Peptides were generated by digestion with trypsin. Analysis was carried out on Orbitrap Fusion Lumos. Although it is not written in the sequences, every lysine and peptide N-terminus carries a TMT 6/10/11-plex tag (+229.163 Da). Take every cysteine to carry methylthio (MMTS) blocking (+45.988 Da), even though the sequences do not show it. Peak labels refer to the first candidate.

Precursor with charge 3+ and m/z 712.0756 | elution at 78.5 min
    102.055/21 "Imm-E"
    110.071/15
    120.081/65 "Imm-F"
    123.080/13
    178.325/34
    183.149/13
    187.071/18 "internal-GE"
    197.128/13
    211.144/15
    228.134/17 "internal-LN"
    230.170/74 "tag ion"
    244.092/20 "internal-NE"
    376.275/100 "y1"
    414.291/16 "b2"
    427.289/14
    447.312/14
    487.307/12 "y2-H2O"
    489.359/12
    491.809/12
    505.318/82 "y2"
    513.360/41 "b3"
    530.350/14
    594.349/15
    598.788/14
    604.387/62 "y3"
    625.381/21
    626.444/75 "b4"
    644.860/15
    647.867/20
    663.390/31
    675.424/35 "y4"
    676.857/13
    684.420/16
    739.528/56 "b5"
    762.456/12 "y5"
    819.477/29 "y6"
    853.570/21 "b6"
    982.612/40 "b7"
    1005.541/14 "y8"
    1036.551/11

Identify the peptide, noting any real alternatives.
1. IAVILNEFGEGSAVEK (firm)

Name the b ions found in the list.
b2, b3, b4, b5, b6 and b7.

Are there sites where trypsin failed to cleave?
Missed cleavages: none.

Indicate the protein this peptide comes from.
Zinc-regulated GTPase metalloprotein activator 1 (Zng1, Q8VEH6), residues 69 to 84.

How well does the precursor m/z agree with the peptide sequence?
From the calculated m/z, 712.0768, an error of -1.8 ppm follows.